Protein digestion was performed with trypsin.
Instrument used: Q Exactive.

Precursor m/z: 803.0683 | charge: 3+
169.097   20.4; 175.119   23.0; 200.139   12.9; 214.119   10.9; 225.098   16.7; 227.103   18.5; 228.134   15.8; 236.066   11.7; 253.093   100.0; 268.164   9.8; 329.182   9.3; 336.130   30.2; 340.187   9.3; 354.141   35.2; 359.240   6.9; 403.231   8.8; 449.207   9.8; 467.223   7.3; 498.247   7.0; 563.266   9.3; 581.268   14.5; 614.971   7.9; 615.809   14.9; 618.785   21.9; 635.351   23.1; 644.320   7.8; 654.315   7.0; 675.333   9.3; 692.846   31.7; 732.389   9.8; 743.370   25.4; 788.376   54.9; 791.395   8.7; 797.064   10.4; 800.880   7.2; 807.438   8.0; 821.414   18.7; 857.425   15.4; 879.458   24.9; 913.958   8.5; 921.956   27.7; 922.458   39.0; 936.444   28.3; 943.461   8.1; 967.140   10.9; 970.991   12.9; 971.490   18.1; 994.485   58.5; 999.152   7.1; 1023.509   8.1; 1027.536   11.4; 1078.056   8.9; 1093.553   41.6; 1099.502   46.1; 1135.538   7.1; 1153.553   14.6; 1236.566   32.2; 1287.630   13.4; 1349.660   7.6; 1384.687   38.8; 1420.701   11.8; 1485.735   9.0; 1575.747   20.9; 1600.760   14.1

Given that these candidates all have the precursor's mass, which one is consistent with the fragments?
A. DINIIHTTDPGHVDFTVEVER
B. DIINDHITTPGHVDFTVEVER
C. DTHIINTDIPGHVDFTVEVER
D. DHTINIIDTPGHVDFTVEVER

D

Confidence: almost certain
Fragment assignments:
253.093 b2
994.485 y8
1093.553 y9
922.458 b8
1384.687 y12
354.141 b3
692.846 y12²⁺
336.130 b3-H2O
743.370 y13²⁺
879.458 y7
175.119 y1
971.490 y17²⁺ M+1
225.098 a2
228.134 int(IN)
857.425 y15²⁺
615.809 y10²⁺
581.268 b5
1600.760 y14
1287.630 y11
200.139 int(IN-CO)
970.991 y17²⁺
1027.536 y18²⁺
797.064 p-H2O³⁺
732.389 y6
329.182 int(TIN)
1485.735 y13
1078.056 y19²⁺
403.231 y3
1023.509 b9
807.438 b7
644.320 y11²⁺
467.223 b4
800.880 y14²⁺